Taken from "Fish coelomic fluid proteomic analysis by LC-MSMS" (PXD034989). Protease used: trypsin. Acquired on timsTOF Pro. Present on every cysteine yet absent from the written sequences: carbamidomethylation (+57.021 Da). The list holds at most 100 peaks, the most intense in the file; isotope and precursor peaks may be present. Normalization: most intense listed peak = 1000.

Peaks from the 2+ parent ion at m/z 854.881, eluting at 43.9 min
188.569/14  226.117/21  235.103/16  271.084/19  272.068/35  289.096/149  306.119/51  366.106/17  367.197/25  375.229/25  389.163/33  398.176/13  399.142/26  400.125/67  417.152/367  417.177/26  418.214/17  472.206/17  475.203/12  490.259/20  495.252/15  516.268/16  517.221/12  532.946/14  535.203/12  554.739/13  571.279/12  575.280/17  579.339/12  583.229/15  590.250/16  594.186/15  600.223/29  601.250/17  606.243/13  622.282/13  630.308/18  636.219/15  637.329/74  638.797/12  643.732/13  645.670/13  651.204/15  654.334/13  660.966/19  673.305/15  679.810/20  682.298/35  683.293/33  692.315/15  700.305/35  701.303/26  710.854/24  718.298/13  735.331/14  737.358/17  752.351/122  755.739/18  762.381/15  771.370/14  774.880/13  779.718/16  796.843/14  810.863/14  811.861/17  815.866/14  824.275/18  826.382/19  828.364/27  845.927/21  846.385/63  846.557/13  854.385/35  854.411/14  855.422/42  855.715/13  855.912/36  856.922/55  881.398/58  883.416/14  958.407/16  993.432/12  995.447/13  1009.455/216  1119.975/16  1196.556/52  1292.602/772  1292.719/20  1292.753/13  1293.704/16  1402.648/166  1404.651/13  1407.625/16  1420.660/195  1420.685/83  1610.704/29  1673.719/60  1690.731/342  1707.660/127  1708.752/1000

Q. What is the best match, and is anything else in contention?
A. CQQPSVQEDFDVTR
Match probability: 99%

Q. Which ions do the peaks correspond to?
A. QP internal 226.117, b2-H2O 271.084, b2-NH3 272.068, b2 289.096, y3 375.229, a3 389.163, b3-H2O 399.142, b3-NH3 400.125, b3 417.152, y4 490.259, b5-H2O 583.229, y5 637.329, b6-H2O 682.298, b6 700.305, b6 13C 701.303, y6-NH3 735.331, y6 752.351, b7 828.364, y7 881.398, y8 1009.455, y11 1292.602, y12-H2O 1402.648, y12 1420.660, p 1708.752

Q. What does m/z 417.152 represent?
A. The peak at m/z 417.152 is assigned to b3, which represents the first 3 residues (CQQ), charge 1+.

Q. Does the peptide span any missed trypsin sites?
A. Zero.

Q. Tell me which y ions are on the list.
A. y3, y4, y5, y6, y7, y8, y11 and y12.